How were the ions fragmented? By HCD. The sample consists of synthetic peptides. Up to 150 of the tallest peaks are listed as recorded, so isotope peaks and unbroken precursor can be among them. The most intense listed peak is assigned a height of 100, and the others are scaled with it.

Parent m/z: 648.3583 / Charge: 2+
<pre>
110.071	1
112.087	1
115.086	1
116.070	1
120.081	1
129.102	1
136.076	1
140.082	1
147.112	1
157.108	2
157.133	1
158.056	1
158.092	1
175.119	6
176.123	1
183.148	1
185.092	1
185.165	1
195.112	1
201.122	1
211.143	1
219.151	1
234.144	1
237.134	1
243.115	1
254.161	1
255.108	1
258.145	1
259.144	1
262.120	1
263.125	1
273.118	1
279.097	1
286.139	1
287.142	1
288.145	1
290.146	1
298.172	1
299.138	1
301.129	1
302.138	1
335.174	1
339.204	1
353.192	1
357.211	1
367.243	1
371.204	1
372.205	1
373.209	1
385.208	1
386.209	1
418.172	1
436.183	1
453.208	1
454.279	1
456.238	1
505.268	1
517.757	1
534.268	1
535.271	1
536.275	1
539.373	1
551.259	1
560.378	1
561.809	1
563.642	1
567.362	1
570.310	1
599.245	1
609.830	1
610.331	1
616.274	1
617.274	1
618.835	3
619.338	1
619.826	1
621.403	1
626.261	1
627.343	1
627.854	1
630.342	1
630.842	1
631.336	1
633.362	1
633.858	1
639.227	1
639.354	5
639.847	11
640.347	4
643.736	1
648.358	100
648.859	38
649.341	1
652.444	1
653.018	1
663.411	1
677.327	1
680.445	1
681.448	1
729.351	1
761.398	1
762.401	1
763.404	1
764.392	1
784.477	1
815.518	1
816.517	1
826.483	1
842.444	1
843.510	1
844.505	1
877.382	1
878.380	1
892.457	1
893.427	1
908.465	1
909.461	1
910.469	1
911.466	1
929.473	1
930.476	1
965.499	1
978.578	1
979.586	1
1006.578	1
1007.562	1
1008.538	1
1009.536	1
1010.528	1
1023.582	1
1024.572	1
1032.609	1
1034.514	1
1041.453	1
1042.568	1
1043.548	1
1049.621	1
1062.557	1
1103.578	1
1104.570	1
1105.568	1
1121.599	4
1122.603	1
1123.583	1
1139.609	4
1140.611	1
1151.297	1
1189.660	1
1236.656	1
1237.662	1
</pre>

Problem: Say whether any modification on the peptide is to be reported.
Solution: Nope.

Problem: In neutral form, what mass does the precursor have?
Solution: Neutral mass: 1294.702 Da; formula: (m/z − 1.00728) × 2.

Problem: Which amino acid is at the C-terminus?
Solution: Arginine, written R.

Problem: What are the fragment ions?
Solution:
m/z 175.119: y1
m/z 290.146: y2
m/z 453.208: y3
m/z 616.274: y4
m/z 729.351: y5
m/z 842.444: y6
m/z 929.473: y7
m/z 1042.568: y8
m/z 1139.609: y9
m/z 570.310: y9++
m/z 254.161: b2
m/z 367.243: b3
m/z 454.279: b4
m/z 567.362: b5
m/z 680.445: b6
m/z 843.510: b7
m/z 1006.578: b8
m/z 1121.599: b9
m/z 157.108: y1-H2O
m/z 158.092: y1-NH3
m/z 273.118: y2-NH3
m/z 436.183: y3-NH3
m/z 599.245: y4-NH3
m/z 456.238: y7-H2O++
m/z 237.134: b2-NH3
m/z 663.411: b6-NH3
m/z 826.483: b7-NH3
m/z 1103.578: b9-H2O
m/z 1104.570: b9-NH3
m/z 815.518: a7
m/z 978.578: a8
m/z 639.354: prec-H2O++
m/z 639.847: prec-NH3++
m/z 648.358: prec++
m/z 183.148: int. PL-CO
m/z 201.122: int. LS
m/z 211.143: int. PL
m/z 279.097: int. YD
m/z 112.087: R-NH3 immonium
m/z 136.076: Y immonium
m/z 176.123: y1 13C
m/z 617.274: y4 13C
m/z 640.347: prec-NH3++ 13C
m/z 648.859: prec++ 13C
m/z 681.448: b6 13C
m/z 816.517: a7 13C
m/z 930.476: y7 13C
m/z 979.586: a8 13C
m/z 1105.568: b9-NH3 13C
m/z 1122.603: b9 13C
m/z 1140.611: y9 13C

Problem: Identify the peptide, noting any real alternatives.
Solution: RPLSLLYYDR
Confidence: 99%
Likely interfering peptide: GDIVFNIYHSK/2 at m/z 646.83, with y1 147.112, y2 234.144, b3 286.139, y3 371.204, b4 385.208, y4 534.268, y6 761.398, y7 908.465